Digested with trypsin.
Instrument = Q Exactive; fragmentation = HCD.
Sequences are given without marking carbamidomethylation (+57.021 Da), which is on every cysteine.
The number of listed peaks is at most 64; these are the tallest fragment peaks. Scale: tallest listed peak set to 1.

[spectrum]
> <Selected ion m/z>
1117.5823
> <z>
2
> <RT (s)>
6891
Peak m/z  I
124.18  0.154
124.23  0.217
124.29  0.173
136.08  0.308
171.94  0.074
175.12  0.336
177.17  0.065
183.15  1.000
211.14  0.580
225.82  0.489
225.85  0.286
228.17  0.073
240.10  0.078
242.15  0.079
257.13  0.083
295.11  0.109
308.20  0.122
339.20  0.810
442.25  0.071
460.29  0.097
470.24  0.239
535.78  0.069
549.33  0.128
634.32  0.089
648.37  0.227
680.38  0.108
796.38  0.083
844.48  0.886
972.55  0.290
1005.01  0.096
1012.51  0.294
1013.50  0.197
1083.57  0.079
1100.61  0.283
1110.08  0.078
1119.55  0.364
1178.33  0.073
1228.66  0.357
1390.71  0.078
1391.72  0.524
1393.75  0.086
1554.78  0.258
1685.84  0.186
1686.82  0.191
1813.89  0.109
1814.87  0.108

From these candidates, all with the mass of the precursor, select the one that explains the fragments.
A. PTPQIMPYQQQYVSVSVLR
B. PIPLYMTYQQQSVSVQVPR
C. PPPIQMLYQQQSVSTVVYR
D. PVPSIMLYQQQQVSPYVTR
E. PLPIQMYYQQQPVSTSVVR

PLPIQMYYQQQPVSTSVVR, choice E. Matching the b and y ions to the spectrum gives 1 for A, 5 for B, 1 for C, 1 for D and 16 for E.

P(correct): 0.99
What each peak is:
175.12  y1 +R
460.29  y4 +SVV
648.37  y6 +ST
844.48  y8 +PV
972.55  y9 +Q
1100.61  y10 +Q
1228.66  y11 +Q
1391.72  y12 +Y
1554.78  y13 +Y
1685.84  y14 +M
1813.89  y15 +Q
1012.51  y17^2 +PI
211.14  b2 +PL
308.20  b3 +P
549.33  b5 +IQ
680.38  b6 +M
1083.57  y10-NH3
183.15  a2
242.15  internal-IQ
257.13  internal-QQ
295.11  internal-MY
339.20  internal-PIQ
470.24  internal-PIQM
136.08  Imm-Y